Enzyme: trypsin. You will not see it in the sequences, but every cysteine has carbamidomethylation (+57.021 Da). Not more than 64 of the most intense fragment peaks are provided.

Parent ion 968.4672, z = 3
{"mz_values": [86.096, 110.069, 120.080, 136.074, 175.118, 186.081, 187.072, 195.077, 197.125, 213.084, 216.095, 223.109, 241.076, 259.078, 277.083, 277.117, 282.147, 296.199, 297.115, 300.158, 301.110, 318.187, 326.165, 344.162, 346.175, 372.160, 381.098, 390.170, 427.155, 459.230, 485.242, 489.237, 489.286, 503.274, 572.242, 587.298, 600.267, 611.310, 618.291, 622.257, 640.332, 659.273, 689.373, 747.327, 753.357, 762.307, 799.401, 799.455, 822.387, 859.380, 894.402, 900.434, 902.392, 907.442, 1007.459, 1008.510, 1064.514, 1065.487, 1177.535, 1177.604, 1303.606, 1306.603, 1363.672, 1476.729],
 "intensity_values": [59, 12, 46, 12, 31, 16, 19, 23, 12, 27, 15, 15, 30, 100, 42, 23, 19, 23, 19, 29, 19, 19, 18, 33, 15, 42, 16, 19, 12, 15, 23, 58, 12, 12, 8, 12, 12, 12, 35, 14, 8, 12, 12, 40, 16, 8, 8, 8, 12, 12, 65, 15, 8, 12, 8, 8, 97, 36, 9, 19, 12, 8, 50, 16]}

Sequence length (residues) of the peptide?
25 residues.

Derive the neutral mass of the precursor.
2902.380 Da = 3 × (m/z − 1.00728).

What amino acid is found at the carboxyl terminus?
Arginine, symbol R.

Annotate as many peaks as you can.
175.118 y1 +R, 489.237 y4 +GQE, 618.291 y5 +E, 747.327 y6 +E, 894.402 y7 +F, 1007.459 y8 +L, 1064.514 y9 +G, 1177.604 y10 +L, 1306.603 y11 +E, 1363.672 y12 +G, 1476.729 y13 +I, 277.083 b2 +EM(ox), 390.170 b3 +I, 753.357 b6 +LSY, 600.267 y5-H2O, 213.084 b2-CH4SO, 259.078 b2-H2O, 372.160 b3-H2O, 485.242 b4-H2O, 187.072 internal GE, 277.117 internal FE, 282.147 internal IGE-H2O, 300.158 internal IGE, 301.110 internal QGD, 318.187 internal FIG, 86.096 imm(L/I), 120.080 imm(F), 136.074 imm(Y)

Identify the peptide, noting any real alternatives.
- EM(ox)ILSYLNQGDFIGELGLFEEGQER	99%

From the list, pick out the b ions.
b2, b3 and b6.

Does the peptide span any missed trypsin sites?
Zero.

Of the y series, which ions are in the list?
y1, y4, y5, y6, y7, y8, y9, y10, y11, y12 and y13.

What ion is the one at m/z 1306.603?
The signal at m/z 1306.603 is annotated y11: the last 11 residues (ELGLFEEGQER), charge 1+.